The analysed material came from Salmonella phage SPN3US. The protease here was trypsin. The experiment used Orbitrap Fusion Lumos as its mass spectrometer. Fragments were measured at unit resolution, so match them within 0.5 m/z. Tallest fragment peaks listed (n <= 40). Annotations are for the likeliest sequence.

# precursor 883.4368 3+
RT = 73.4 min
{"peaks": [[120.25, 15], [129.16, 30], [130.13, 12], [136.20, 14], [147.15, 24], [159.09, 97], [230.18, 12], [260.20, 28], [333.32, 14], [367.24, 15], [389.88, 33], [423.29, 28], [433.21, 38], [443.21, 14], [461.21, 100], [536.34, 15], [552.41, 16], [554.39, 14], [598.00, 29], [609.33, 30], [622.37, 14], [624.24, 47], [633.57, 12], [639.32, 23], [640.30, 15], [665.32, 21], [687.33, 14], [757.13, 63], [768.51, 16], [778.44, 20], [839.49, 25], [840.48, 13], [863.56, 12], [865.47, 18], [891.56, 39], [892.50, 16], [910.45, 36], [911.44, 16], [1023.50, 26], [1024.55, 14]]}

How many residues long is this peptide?
24 amino acid residues.

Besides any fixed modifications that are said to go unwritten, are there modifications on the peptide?
Yes, the peptide bears oxidation on M9.

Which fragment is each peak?
147.15 → y1 +K
367.24 → y3 +GY
552.41 → y5 +GQ
639.32 → y6 +S
768.51 → y7 +E
839.49 → y8 +A
910.45 → y9 +A
1023.50 → y10 +L
536.34 → b4
665.32 → b5 +E
333.32 → b5²⁺
778.44 → b6 +L
389.88 → b6²⁺
891.56 → b7 +I
757.13 → b13²⁺
863.56 → a7
129.16 → a1 or y1-H2O
136.20 → immonium Y
840.48 → y8 M+1
911.44 → y9 M+1
1024.55 → y10 M+1

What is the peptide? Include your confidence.
RLEHELISM[Oxidation]SANDILAAESGQGYK - very high, 99%

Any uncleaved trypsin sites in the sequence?
The enzyme failed to cut after R1, giving a count of 1.

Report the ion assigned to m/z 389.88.
m/z 389.88: b6²⁺, the first 6 residues (RLEHEL), charge 2+.